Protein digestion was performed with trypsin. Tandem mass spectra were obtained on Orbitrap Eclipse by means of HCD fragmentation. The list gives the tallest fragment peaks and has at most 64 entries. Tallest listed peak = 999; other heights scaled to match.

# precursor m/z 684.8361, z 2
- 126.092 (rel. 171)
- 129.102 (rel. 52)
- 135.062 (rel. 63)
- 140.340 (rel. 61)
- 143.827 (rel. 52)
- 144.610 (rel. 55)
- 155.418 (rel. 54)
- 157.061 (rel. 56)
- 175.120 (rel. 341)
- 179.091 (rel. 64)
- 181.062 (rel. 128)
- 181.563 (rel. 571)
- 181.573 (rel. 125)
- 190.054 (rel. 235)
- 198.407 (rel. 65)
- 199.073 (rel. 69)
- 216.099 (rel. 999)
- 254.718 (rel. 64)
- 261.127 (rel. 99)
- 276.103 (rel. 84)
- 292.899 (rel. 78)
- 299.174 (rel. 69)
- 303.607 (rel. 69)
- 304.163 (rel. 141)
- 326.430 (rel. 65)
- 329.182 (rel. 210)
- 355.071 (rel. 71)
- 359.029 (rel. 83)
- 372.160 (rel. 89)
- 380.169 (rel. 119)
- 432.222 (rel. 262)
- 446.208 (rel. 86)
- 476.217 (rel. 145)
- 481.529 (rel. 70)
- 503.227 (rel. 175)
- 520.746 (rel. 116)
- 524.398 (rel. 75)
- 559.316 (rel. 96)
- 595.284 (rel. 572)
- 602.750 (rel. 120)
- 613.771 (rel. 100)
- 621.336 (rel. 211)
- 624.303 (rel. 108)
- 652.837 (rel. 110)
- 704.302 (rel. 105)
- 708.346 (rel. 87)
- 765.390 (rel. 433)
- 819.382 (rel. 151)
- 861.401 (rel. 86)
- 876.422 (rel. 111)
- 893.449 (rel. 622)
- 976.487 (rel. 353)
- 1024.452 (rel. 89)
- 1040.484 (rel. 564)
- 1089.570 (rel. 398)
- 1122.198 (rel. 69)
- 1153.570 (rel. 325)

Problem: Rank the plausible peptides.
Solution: SQIM[+15.9949]QK[+42.0106]YQER (confidence 99%)

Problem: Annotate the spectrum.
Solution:
126.092 immonium K(ac)-NH3
175.120 y1
199.073 b2-NH3
216.099 b2
261.127 int IM[+15.9949]
276.103 int M[+15.9949]Q
299.174 int QK[+42.0106]
304.163 y2
329.182 b3
432.222 y3
446.208 int M[+15.9949]QK[+42.0106]
476.217 b4
520.746 y7++
595.284 y4
652.837 precursor-CH4SO++
765.390 y5
876.422 y6-NH3
893.449 y6
976.487 y7-CH4SO
1040.484 y7
1089.570 y8-CH4SO
1153.570 y8

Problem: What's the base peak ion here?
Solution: m/z 216.099 is identified as b2, representing the first 2 residues (SQ), charge 1+.

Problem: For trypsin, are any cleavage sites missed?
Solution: Missed cleavages: none.

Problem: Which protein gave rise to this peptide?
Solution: RNA polymerase-associated protein RTF1 (RTF1, P53064), residues 111 to 120.

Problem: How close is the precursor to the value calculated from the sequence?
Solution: We calculate m/z 684.8325, so the error is +5.3 ppm.